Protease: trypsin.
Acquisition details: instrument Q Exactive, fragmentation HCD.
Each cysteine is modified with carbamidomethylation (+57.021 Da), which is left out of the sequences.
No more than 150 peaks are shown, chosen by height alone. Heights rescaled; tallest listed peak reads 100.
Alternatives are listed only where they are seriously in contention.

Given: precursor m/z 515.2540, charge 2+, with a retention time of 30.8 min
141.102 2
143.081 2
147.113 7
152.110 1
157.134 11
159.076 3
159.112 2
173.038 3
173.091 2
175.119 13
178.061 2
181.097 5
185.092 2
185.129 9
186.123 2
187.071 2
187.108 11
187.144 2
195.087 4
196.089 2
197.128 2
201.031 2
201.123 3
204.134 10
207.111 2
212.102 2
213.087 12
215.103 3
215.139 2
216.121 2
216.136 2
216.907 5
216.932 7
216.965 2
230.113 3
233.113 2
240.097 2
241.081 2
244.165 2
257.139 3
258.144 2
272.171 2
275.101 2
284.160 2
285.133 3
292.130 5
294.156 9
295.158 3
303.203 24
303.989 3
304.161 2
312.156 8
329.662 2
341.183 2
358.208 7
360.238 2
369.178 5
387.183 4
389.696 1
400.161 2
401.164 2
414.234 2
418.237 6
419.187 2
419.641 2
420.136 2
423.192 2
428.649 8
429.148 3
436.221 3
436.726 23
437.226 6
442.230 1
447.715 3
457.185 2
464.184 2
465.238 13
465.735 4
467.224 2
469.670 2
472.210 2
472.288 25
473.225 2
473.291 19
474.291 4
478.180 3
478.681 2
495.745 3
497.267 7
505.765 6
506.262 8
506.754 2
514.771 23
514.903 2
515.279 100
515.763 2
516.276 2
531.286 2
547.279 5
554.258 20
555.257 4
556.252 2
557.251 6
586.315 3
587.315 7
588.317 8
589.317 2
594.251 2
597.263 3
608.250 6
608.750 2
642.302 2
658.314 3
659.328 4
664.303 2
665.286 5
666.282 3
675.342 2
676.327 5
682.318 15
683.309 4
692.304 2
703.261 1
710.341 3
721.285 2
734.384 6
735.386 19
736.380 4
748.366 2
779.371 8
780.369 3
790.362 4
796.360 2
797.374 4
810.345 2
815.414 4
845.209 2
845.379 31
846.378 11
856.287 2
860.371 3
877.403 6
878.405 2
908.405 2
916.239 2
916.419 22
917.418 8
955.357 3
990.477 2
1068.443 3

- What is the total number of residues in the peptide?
  Residues: 8.

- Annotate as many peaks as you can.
  175.119 → y1
304.161 → y2
467.224 → y3
554.258 → y4
682.318 → y5
845.379 → y6
423.192 → y6 2+
916.419 → y7
185.129 → b2
664.303 → y5-H2O
665.286 → y5-NH3
157.134 → a2
555.257 → y4 13C
846.378 → y6 13C
917.418 → y7 13C

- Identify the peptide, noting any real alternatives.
    IAYQSYER, very strong, 99%
Further peaks fit a co-eluting peptide: CGQEEHDVLLSNEEDRK, 4+, precursor 515.24. Ions: y1 147.113, y5 676.327, b7 856.287, y7 877.403, b8 955.357, b9 1068.443